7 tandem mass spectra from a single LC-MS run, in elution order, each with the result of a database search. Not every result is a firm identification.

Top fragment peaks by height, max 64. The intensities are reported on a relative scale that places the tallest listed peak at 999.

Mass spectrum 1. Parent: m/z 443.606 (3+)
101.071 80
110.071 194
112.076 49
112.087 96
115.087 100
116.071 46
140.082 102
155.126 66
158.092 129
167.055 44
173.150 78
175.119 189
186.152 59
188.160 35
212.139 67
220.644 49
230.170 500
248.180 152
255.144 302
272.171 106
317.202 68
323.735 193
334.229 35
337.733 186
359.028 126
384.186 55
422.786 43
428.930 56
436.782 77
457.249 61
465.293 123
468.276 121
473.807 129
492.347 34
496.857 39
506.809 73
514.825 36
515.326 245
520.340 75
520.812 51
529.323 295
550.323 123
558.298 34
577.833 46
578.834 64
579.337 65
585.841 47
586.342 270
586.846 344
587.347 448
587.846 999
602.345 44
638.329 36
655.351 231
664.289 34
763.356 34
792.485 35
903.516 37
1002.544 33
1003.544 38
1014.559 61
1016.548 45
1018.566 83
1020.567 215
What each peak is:
175.119	y1
272.171	y2
457.249	y4
558.298	y5
655.351	y6
506.809	y7²⁺
317.202	b1
337.733	b2²⁺
436.782	b4²⁺
465.293	b5²⁺
529.323	b6²⁺
158.092	y1-NH3
255.144	y2-NH3
638.329	y6-NH3
520.812	b6-NH3²⁺
384.186	int(PTGQ)
101.071	immonium Q
112.087	immonium R-NH3
230.170	intact tag
Candidate sequences:
  (+229.16)-SK(+229.16)PTGQPR (0.99)
Modified residues: a TMT 6/10/11-plex tag on the N-terminus and a TMT 6/10/11-plex tag on K2; Chemical formula: C52[13C]8H103N15[15N]2O16; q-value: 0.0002

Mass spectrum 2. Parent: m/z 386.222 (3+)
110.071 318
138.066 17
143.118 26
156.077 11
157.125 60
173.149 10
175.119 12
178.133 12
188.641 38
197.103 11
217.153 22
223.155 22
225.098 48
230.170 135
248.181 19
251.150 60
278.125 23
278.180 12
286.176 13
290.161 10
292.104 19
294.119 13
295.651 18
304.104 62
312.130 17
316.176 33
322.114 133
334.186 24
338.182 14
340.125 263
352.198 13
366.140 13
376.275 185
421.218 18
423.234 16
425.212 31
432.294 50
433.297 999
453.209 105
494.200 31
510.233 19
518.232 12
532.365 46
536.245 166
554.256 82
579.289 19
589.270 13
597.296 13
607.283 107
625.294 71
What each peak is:
376.275	y1
188.641	y1²⁺
433.297	y2
217.153	y2²⁺
532.365	y3
340.125	b3
453.209	b4
554.256	b5
625.294	b6
322.114	b3-H2O
536.245	b5-H2O
607.283	b6-H2O
312.130	a3
425.212	a4
597.296	a6
197.103	int(SH-CO)
223.155	int(HL-CO)
225.098	int(SH)
251.150	int(HL)
286.176	int(LTA)
334.186	int(HLT-H2O)
338.182	int(SHL)
352.198	int(HLT)
423.234	int(HLTA)
110.071	immonium H
230.170	intact tag
Candidate sequences:
  DSHLTAVGK(+229.16) (0.99)
Modified residues: a TMT 6/10/11-plex tag on K9; Chemical formula: C47[13C]4H86N13[15N]O16; Protein: Deoxyribonuclease-1 (DNASE1, Q4AEE3); Protein's organism: Equus caballus

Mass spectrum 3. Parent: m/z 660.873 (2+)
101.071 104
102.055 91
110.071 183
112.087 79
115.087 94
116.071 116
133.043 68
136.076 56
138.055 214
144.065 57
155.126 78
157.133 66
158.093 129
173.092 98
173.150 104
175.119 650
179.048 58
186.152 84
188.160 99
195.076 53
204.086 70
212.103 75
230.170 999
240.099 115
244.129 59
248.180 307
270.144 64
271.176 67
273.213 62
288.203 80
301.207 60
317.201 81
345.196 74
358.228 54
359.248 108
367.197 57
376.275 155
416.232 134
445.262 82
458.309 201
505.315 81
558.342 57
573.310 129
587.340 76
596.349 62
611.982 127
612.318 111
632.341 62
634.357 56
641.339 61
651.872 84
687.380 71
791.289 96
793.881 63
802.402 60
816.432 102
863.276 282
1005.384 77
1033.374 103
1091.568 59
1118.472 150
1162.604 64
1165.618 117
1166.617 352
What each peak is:
505.315	y2
634.357	y3
317.201	b1
445.262	b2
558.342	b3
687.380	b4
816.432	b5
587.340	b6²⁺
651.872	prec-H2O²⁺
101.071	immonium Q
102.055	immonium E
230.170	intact tag
Candidate sequences:
  (+229.16)-SQLEEK(+229.16)E (0.65)
  (+229.16)-QLSEEEK(+229.16) (0.15)

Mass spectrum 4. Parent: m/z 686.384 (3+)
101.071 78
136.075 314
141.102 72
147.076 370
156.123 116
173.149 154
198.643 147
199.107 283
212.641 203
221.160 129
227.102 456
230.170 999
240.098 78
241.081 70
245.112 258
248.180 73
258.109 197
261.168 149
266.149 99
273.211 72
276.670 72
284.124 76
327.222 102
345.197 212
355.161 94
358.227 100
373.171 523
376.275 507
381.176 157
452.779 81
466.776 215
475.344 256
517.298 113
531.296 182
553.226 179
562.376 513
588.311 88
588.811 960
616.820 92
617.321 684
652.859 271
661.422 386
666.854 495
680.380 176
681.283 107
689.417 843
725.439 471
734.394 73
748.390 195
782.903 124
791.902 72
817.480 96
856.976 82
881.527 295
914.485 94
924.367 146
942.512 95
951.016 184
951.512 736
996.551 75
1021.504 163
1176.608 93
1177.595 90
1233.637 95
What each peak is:
376.275	y1
475.344	y2
562.376	y3
725.439	y4
881.527	y6
996.551	y7
856.976	y11²⁺
345.197	b1
466.776	b4²⁺
531.296	b5²⁺
1176.608	b6
588.811	b6²⁺
1233.637	b7
617.321	b7²⁺
666.854	b8²⁺
748.390	b9²⁺
791.902	b10²⁺
782.903	b10-H2O²⁺
680.380	prec-H2O³⁺
136.075	immonium Y
230.170	intact tag
Candidate sequences:
  (+229.16)-DK(+229.16)TEEDGVYSVK(+229.16) (0.99)
Modified residues: a TMT 6/10/11-plex tag on the N-terminus, a TMT 6/10/11-plex tag on K2 and a TMT 6/10/11-plex tag on K12; Chemical formula: C82[13C]12H152N17[15N]3O30; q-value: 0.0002

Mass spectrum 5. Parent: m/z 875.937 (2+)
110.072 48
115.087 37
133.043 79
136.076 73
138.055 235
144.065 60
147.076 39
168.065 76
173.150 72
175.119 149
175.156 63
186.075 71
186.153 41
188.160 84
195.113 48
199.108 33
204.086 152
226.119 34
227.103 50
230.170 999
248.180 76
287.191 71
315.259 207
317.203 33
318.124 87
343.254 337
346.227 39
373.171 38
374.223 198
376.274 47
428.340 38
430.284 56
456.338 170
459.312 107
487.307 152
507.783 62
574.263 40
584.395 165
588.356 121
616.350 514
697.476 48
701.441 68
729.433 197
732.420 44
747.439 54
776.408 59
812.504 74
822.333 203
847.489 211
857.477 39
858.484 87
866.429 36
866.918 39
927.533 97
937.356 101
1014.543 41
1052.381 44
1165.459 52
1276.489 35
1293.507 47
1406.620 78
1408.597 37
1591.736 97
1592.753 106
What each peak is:
175.119	y1
822.333	y6
937.356	y7
1052.381	y8
1165.459	y9
1406.620	y11
343.254	b1
456.338	b2
584.395	b3
697.476	b4
812.504	b5
927.533	b6
318.124	y2-NH3
1276.489	y10-NH3
315.259	a1
428.340	a2
866.429	prec-NH3²⁺
133.043	immonium C(cam)
230.170	intact tag
Candidate sequences:
  (+229.16)-LIQIDDNNC(+57.02)VC(+57.02)R isolated at M+2 (0.99)
Modified residues: a TMT 6/10/11-plex tag on the N-terminus, carbamidomethylation on C9 and carbamidomethylation on C11; Chemical formula: C68[13C]4H122N21[15N]O24S2; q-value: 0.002; Protein: VWFD domain-containing protein (F6WJD5); Protein's organism: Equus caballus

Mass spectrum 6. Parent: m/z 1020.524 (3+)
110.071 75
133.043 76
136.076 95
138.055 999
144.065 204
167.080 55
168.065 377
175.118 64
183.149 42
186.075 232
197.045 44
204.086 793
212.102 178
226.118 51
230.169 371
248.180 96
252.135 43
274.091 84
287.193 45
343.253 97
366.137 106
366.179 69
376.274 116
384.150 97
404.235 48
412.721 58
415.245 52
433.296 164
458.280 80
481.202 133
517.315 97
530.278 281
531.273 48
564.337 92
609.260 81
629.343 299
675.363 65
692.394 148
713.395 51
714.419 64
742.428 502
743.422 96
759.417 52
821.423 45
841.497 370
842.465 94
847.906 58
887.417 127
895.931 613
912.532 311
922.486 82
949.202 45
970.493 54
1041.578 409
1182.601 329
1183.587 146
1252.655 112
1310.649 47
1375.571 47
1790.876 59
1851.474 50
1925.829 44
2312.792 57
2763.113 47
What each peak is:
376.274	y1
433.296	y2
564.337	y3
692.394	y4
922.486	y6
1182.601	y8
1310.649	y9
415.245	b2
530.278	b3
629.343	b4
742.428	b5
841.497	b6
912.532	b7
1041.578	b8
1252.655	b10
675.363	y4-NH3
136.076	immonium Y
230.169	intact tag
Candidate sequences:
  (+229.16)-NADVLVAEPNPP(+15.99)GNDQPYTEQMGK(+229.16) isolated at M+1 (0.60)
  (+229.16)-NADVLVAEP(+15.99)NPPGNDQPYTEQMGK(+229.16) isolated at M+1 (0.25)

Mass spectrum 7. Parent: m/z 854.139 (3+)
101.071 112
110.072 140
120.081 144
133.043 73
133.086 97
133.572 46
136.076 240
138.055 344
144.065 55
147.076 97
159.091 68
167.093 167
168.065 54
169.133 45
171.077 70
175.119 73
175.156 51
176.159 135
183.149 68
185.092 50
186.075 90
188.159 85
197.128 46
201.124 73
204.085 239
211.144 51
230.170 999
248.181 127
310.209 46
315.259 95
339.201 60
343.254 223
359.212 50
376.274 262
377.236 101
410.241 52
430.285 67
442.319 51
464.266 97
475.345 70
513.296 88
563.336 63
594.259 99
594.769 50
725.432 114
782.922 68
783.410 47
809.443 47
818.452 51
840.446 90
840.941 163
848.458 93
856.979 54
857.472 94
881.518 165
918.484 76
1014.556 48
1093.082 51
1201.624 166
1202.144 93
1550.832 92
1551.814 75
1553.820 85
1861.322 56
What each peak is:
376.274	y1
475.345	y2
725.432	y4
881.518	y6
856.979	y11²⁺
377.236	b1
464.266	b2
563.336	b3
848.458	b6
782.922	b10²⁺
840.446	b11²⁺
918.484	b13²⁺
1093.082	b16²⁺
120.081	immonium F
136.076	immonium Y
230.170	intact tag
840.941	b11²⁺ 13C
Candidate sequences:
  (+229.16)-FSVVADK(+229.16)TEEDGVYSVK(+229.16) (0.99)
Modified residues: a TMT 6/10/11-plex tag on the N-terminus, a TMT 6/10/11-plex tag on K7 and a TMT 6/10/11-plex tag on K17; Chemical formula: C107[13C]12H189N22[15N]3O36; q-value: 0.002

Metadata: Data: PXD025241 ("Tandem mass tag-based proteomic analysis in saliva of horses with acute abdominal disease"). Species: Equus caballus. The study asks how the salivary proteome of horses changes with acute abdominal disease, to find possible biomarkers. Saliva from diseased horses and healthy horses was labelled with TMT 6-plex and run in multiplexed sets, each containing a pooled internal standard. Recorded for this sample: material: saliva; mixed conditions: acute abdominal disease and healthy horses with pooled internal standard. Proteolysis: trypsin. Recorded on Q Exactive Plus.